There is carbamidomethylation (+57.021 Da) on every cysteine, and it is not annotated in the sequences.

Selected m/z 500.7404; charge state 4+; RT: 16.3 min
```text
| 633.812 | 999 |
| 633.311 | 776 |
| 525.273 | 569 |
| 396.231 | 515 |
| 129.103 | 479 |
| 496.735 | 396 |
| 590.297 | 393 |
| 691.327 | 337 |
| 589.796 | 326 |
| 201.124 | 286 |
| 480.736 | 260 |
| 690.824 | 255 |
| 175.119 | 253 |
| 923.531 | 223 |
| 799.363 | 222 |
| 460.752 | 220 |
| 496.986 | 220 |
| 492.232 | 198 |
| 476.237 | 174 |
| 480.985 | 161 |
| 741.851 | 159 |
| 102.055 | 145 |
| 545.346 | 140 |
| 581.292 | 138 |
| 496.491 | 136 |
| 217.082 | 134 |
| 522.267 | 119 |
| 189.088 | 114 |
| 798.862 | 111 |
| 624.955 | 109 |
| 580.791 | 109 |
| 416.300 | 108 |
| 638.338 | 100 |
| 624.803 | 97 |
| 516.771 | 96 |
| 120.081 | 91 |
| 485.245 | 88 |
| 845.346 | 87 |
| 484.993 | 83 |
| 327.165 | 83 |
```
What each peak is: 175.119: y1 +R; 522.267: y4 +EAF; 396.231: y6²⁺ +IR; 460.752: y7²⁺ +E; 525.273: y8²⁺ +E; 589.796: y9²⁺ +E; 633.311: y10²⁺ +S; 690.824: y11²⁺ +D; 798.862: y13²⁺ +DT; 580.791: y9-H2O²⁺; 624.803: y10-NH3²⁺; 102.055: imm. E; 120.081: imm. F; 581.292: y9-H2O²⁺ isotope; 590.297: y9²⁺ isotope; 633.812: y10²⁺ isotope; 691.327: y11²⁺ isotope
Best match: KM(ox)KDTDSEEEIREAFR [near certain]
Modified residues: oxidation on M2 | Chemical formula: C82H134N24O32S | Theoretical neutral mass: 1998.9317 Da | Bond coverage: 9 of 15 | Protein match: Calmodulin-1 (CALM1, P0DP23) | Order taken from the database: K1-K3, D4-T5, I11-R12, E13-F15

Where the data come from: Organism: Homo sapiens. Digestion of the proteins employed trypsin. Analysis was carried out on Orbitrap Fusion Lumos.